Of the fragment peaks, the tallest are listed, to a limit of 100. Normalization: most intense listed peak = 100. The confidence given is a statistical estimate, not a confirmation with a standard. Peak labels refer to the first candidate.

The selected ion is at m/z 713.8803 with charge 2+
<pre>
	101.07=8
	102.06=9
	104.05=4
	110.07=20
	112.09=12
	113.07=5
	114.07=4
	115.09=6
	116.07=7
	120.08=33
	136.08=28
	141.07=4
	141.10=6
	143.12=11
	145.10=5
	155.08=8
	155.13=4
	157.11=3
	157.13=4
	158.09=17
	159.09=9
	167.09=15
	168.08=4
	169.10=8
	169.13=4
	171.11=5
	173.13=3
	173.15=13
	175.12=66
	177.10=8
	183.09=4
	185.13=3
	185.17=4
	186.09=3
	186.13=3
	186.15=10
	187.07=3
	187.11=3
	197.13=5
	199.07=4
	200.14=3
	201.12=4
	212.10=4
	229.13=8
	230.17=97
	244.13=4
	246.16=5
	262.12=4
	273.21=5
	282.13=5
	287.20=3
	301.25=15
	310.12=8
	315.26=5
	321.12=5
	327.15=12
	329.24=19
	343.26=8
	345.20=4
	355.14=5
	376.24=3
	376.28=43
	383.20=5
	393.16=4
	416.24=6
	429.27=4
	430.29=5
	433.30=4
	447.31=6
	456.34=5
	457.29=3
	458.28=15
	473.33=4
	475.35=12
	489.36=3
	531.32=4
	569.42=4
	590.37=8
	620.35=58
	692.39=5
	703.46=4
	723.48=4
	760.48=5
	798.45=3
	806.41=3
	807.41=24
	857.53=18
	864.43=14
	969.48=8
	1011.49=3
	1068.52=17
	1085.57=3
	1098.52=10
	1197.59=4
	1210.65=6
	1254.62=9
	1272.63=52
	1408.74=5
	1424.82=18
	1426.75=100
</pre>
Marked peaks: {"imm E": 102.06, "imm R-17": 112.09, "imm F": 120.08, "imm Y": 136.08, "y(1)-18": 157.11, "y(1)-17": 158.09, "y(1)": 175.12, "y(2)-17": 229.13, "whole tag": 230.17, "y(2)": 246.16, "int. GFG": 262.12, "a(1)": 301.25, "b(1)": 329.24, "a(2)": 430.29, "b(2)": 458.28, "y(6)": 620.35, "b(4)": 692.39, "y(8)": 806.41, "b(5)": 807.41, "b(6)": 864.43, "y(9)": 969.48, "b(7)": 1011.49, "b(8)": 1068.52, "y(10)": 1098.52, "p": 1426.75}
Suggested sequence: (+229.16)-VEYADGFGLAR (very high)
Modified residues: a TMT 6/10/11-plex tag on the N-terminus
Monoisotopic mass: 1425.7455 Da
Bonds covered: 10 of 10
Precursor neutral mass: 1425.746 Da
Order not shown by the fragments: none

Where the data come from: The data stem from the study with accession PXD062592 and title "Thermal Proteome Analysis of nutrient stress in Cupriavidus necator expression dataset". The biological source of the sample is Cupriavidus necator H16. Sample details: strain: H16; material: cells. The sample was digested using trypsin. Spectrometer: Q Exactive. Note that fragments of known charge are reported as if singly charged.